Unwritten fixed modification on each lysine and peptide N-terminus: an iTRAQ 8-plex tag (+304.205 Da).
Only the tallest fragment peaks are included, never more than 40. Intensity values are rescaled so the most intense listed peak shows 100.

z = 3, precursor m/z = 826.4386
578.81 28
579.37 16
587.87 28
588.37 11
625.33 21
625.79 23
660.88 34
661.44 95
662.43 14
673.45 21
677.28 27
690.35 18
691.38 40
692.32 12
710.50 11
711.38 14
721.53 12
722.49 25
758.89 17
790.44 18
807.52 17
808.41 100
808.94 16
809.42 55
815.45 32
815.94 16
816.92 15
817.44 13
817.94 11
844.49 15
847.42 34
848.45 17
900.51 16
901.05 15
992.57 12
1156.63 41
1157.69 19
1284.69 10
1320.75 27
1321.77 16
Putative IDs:
* IM(ox)DQAITVGAPVIGLN(deam)DSGGAR at M+1	90%
Chemical formula: C98[13C]7H178N29[15N]O36S; Calculated monoisotopic mass: 2475.2946 Da; Intensity explained: 46%; Cleavages seen: 8 of 21; Taxon: Homo sapiens; Stretches of unproven order: I1-Q4, A5-I6, T7-V8, G9-A10, P11-V12, N16-R22
Peaks accounted for:
ion	m/z
b4	808.41
y12	1156.63
y9	847.42
b10^2	660.88
b13^2	815.45
y12^2	578.81
b10	1320.75
y7	677.28
y12 13C	1157.69
y8	790.44
b12^2	758.89
y9 13C	848.45
b15^2	900.51
b10 13C	1321.77
b6	992.57
y14	1284.69

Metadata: The sample was prepared from Homo sapiens. Affinity capture interactome study identifying human brain proteins that bind somatostatin. Biotinylated SST28, SST14 and a truncated control peptide (SST14Δ7–10) were used as baits on streptavidin beads with frontal lobe extracts from three non-dementia brains; eluates were iTRAQ 8-plex labelled and pooled for relative quantitation. Digested with trypsin. Instrument: Orbitrap Fusion ETD, CID. The fragment scans are low resolution (about ±0.5 m/z).